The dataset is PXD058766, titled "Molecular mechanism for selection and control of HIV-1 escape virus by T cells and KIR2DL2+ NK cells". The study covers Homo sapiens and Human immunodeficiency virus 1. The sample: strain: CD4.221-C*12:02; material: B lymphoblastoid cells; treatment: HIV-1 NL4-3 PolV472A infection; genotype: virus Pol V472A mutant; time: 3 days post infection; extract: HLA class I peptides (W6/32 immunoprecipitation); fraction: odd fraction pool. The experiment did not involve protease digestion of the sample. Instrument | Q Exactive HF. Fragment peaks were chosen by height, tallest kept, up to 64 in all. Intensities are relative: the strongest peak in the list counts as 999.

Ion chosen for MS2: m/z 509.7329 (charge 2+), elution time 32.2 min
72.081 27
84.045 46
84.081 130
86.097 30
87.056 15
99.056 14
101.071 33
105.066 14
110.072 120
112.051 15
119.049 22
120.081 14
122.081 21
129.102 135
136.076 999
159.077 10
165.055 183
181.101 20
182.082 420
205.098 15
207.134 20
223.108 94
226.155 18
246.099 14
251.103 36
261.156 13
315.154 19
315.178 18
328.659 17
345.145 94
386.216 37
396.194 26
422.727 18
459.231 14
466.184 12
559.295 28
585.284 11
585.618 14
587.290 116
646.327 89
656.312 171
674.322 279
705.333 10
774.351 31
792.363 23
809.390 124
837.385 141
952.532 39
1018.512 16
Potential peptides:
- SARGSQSYY, probability 99%
Modified residues: none
Calculated monoisotopic mass: 1017.4516 Da
Intensity explained: 71%
Bond coverage: 6 of 8
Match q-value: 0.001
Species: Homo sapiens
Order taken from the database: S1-A2, G4-S5
Ion assignments: 84.045: immonium Q-NH3; 101.071: immonium Q; 136.076: immonium Y; 159.077: b2; 182.082: y1; 223.108: int. SY-CO; 251.103: int. SY; 315.178: b3; 328.659: b7-H2O++; 345.145: y2; 459.231: b5; 559.295: a6; 587.290: b6; 646.327: a7; 656.312: b7-H2O; 674.322: b7; 809.390: a8; 837.385: b8